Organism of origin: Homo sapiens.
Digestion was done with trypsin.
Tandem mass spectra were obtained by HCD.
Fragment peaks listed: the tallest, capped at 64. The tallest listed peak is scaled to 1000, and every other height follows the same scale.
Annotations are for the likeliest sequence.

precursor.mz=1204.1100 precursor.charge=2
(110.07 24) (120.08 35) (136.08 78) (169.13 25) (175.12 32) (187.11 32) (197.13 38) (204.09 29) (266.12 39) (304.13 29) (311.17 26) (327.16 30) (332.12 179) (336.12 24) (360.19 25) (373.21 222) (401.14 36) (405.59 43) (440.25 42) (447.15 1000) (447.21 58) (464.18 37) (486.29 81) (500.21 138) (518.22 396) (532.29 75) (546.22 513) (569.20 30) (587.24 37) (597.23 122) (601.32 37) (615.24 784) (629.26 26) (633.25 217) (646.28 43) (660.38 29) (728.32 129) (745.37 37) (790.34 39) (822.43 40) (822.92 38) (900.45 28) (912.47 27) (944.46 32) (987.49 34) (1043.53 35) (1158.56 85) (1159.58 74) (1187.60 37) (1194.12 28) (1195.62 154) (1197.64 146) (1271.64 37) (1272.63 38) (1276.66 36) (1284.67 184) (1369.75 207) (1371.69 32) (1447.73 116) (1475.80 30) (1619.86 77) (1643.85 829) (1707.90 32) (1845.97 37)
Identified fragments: 447.15: b4-NH3+; 1643.85: y15+; 546.22: b5-NH3+; 373.21: y3+; 633.25: b6-NH3+; 1284.67: y12+; 332.12: b3-NH3+; 1197.64: y11+; 1447.73: y13+; 486.29: y4+; 136.08: immonium Y; 822.43: y15++; 197.13: int(PV); 464.18: b4+; 601.32: y5+; 987.49: y9+; 187.11: int(VS); 900.45: y8+; 360.19: int(PVY); 169.13: int(PV-CO); 336.12: int(GYD)
Proposed peptides: {"QGYDVSIPVYSPLSAEVDLPEK isolated at M+1": "90%"}
Protein match: Exostosin-2 (EXT2, Q93063)
Position in protein: 224-245
Organism: Homo sapiens
Precursor neutral mass: 2406.205 Da (M+1 peak)
Order taken from the database: Q1-D4, V5-I7, P8-V9, P12-L13, A15-V17, P20-K22